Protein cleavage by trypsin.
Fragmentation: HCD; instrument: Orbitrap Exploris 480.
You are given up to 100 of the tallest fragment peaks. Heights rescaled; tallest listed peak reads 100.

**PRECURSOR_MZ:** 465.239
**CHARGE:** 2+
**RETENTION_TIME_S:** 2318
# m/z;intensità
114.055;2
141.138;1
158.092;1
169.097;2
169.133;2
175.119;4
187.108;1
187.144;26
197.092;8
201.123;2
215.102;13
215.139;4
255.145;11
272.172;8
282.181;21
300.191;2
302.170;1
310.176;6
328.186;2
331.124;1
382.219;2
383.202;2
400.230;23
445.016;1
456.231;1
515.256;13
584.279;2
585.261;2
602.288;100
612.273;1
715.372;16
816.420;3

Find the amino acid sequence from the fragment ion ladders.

Neutral mass 928.463 Da (precursor m/z 465.239, 2+).

y ladder from the C-terminus, baseline water + proton = 19.018:
y1 175.119: +156.101 = R
y2 272.172: +97.053 = P
y3 400.230: +128.058 = Q
y4 515.256: +115.026 = D
y5 602.288: +87.032 = S
y6 715.372: +113.084 = L/I
y7 816.420: +101.048 = T
Intact peptide (MH+) less the final y ion: 113.05 = A with the terminal +42.01

For the b series, read from the N-terminus and start from a proton (1.007):
b1 114.055: +113.048 = A with the terminal +42.01
b2 215.102: +101.047 = T
b3 328.186: +113.084 = L/I

The peptide in the match is [+42.0106]-ATISDQPR, at 928.461 Da by calculation. The steps do not tell L from I, so the letters chosen there are not shown by the ladders.

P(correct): 99%
Assigned peaks:
mz,ion
602.288,y5
187.144,int TI-CO
400.230,y3
715.372,y6
215.102,b2
515.256,y4
255.145,y2-NH3
272.172,y2
197.092,b2-H2O
310.176,b3-H2O
215.139,int TI
175.119,y1
816.420,y7
300.191,a3
328.186,b3
383.202,y3-NH3
114.055,b1
382.219,y3-H2O
585.261,y5-NH3
201.123,int IS
584.279,y5-H2O
187.108,a2
456.231,prec-H2O 2+
331.124,int SDQ
302.170,int TIS
158.092,y1-NH3